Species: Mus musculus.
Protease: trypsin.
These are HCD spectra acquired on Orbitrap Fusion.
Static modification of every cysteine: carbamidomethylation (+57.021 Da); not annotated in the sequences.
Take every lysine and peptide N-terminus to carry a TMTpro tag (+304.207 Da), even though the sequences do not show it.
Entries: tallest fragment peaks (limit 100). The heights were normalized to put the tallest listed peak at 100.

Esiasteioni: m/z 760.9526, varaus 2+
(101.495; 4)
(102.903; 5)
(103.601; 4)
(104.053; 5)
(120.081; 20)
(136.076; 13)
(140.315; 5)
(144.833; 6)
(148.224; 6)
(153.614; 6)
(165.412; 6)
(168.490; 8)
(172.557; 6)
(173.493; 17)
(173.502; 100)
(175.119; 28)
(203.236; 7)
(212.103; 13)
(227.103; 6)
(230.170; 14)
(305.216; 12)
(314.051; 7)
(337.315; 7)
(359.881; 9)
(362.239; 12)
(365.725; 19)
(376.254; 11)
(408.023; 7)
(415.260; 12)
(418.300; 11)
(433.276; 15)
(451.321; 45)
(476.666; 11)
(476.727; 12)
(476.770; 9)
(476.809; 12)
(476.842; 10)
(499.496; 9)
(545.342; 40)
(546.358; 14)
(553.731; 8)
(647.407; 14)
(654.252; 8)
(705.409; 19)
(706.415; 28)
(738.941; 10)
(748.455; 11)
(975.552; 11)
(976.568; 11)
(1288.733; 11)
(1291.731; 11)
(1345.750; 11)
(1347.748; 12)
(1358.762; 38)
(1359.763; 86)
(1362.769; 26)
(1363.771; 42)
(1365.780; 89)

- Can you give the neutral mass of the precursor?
  1519.891 Da, from (m/z − 1.00728) × 2.

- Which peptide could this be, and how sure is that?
  GALTTVEGLISR
Certainty: secure, 99%
Not ruled out: none found

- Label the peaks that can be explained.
  175.119 = y1; 305.216 = tag ion; 362.239 = b1; 415.260 = b2-H2O; 433.276 = b2; 545.342 = y5; 546.358 = b3; 647.407 = b4; 748.455 = b5; 975.552 = y9; 976.568 = b7

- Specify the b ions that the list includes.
  b1, b2, b3, b4, b5 and b7.

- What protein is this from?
  Zinc finger protein ZPR1 (Zpr1, Q62384), residues 141 to 152.

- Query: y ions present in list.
  y1, y5 and y9.